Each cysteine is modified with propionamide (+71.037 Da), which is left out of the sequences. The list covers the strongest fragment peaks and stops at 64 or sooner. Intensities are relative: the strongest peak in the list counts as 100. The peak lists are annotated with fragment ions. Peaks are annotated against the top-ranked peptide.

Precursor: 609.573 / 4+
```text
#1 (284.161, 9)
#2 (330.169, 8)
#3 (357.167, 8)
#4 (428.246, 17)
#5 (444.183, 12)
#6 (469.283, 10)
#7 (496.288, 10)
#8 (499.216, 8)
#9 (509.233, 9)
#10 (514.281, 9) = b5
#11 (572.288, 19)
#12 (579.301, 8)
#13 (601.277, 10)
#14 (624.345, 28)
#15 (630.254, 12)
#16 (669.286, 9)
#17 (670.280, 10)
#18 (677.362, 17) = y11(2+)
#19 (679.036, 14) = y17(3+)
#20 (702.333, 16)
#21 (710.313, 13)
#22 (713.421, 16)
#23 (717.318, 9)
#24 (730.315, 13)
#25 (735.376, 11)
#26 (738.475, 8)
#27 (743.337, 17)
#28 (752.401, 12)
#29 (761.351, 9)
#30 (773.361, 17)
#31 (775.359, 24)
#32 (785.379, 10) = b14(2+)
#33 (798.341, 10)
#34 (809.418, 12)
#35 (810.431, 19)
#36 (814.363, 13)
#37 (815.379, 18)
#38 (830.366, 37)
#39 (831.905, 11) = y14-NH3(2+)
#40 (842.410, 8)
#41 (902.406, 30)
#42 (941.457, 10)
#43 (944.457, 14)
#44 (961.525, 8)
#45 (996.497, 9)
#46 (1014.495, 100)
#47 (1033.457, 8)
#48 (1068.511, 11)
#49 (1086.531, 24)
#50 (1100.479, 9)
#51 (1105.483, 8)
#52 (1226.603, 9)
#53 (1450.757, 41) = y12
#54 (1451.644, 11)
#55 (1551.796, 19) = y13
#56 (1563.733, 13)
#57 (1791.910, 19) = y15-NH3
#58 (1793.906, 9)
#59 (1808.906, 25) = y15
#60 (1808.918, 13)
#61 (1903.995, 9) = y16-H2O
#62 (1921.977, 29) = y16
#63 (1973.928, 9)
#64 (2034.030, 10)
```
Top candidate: ALDTLLEQTPKEDDEHQVIIK (90%)
Explained intensity: 21%
Bond coverage: 7 of 20
Taxon: Homo sapiens
Residues the ladder does not order: A1-T4, E7-Q8, K11-D14, E15-K21

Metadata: The sample originates from Homo sapiens. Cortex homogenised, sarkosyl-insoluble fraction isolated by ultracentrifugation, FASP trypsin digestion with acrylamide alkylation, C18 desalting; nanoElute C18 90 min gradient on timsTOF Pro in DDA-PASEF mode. Experimental condition: material: cerebral cortex; clinical group: Alzheimer disease; extract: sarkosyl-insoluble fraction. Enzyme used for proteolysis: trypsin. Source instrument: timsTOF Pro.